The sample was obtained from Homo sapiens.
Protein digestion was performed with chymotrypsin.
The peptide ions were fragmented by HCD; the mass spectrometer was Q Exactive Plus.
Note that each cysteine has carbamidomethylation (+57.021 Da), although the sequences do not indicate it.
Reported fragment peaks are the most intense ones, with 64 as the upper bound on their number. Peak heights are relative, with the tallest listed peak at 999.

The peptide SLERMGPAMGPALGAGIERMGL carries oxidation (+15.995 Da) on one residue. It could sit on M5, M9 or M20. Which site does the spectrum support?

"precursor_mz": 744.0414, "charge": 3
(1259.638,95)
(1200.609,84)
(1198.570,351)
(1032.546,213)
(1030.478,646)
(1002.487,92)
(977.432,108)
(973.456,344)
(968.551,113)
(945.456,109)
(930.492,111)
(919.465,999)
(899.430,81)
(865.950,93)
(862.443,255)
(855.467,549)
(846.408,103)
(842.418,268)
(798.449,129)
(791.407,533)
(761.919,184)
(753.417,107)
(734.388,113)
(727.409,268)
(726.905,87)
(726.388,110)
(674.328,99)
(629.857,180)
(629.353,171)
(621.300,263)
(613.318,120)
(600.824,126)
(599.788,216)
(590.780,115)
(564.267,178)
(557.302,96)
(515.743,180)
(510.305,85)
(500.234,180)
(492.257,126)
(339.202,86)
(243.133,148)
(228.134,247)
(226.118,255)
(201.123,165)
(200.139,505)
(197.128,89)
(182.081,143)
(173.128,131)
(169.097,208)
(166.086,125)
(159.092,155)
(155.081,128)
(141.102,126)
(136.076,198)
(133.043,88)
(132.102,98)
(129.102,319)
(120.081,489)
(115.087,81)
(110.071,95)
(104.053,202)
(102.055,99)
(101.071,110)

The peptide is SLERMGPAMGPALGAGIERM[+15.9949]GL; the site is M20. Evidence: y7+ at 791.407, y9+ at 919.465 and b10+ at 1030.478. Fits M20. Does not fit M9. With the modification on M20 there is a fit to y7+ at 791.407, y9+ at 919.465 and b10+ at 1030.478; with it on M5 there is not.

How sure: 99%
Explained peaks: 102.06 [immonium E]; 104.05 [immonium M]; 132.10 [y1+]; 141.10 [PA-CO internal]; 155.08 [GP internal]; 169.10 [PA internal]; 173.13 [a2+]; 201.12 [b2+]; 226.12 [GPA internal]; 243.13 [LE internal]; 339.20 [GPAL internal]; 492.26 [y4+]; 515.74 [b10++]; 557.30 [y5-CH4SO+]; 564.27 [b11++]; 590.78 [b12-H2O++]; 599.79 [b12++]; 600.82 [y12++]; 621.30 [y5+]; 674.33 [b6+]; 727.41 [y7-CH4SO+]; 734.39 [y6+]; 791.41 [y7+]; 798.45 [y8-CH4SO+]; 842.42 [b8+]; 855.47 [y9-CH4SO+]; 862.44 [y8+]; 919.47 [y9+]; 968.55 [y10-CH4SO+]; 973.46 [b9+]; 1002.49 [a10+]; 1030.48 [b10+]; 1032.55 [y10+]; 1198.57 [b12+]